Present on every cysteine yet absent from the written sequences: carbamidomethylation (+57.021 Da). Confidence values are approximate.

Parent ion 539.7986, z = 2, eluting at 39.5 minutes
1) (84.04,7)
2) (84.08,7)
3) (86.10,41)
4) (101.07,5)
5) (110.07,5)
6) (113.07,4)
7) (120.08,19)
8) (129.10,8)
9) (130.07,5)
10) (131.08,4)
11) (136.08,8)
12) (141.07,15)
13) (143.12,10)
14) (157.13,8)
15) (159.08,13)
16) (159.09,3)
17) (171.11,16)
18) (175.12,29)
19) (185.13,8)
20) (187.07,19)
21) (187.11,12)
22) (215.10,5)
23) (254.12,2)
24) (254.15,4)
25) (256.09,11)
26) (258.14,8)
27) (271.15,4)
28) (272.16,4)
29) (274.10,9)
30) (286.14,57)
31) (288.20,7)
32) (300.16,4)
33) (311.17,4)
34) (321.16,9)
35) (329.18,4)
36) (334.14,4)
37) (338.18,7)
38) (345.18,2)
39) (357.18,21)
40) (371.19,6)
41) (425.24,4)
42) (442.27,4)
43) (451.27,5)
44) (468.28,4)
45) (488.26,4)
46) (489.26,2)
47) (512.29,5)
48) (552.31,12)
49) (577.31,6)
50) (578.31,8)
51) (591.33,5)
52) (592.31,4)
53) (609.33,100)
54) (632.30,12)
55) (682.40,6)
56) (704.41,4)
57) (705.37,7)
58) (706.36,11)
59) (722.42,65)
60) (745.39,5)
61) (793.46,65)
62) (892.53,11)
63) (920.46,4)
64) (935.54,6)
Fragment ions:
m/z 175.12: y1
m/z 338.18: y2
m/z 451.27: y3
m/z 552.31: y4
m/z 609.33: y5
m/z 722.42: y6
m/z 793.46: y7
m/z 892.53: y8
m/z 187.07: b2
m/z 286.14: b3
m/z 357.18: b4
m/z 321.16: y2-17
m/z 591.33: y5-18
m/z 592.31: y5-17
m/z 704.41: y6-18
m/z 159.08: a2
m/z 258.14: a3
m/z 329.18: a4
m/z 143.12: internal-VA-28
m/z 157.13: internal-AL-28
m/z 171.11: internal-VA
m/z 185.13: internal-AL
m/z 187.11: internal-DV-28
m/z 215.10: internal-DV
m/z 254.15: internal-LGT-18
m/z 272.16: internal-LGT
m/z 86.10: imm. L/I
m/z 136.08: imm. Y
Likeliest peptide: ADVALGTLYR (prob. 99%)
Modifications: none
Formula: C48H79N13O15
Calculated mass: 1077.5819 Da
Precursor error: +0.7 ppm
Intensity explained: 71%
Protein: TetR family transcriptional regulator (RAM_12715, A0A9R0NUU5)
Residues: 59-68
Precursor neutral mass: 1077.583 Da
Stretches of unproven order: A1-D2

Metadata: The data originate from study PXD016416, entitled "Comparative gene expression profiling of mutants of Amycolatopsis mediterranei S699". The sample was obtained from Amycolatopsis mediterranei S699. Conditions of this sample: material: cells. Peptides were produced with trypsin as the protease. Instrument: Q Exactive.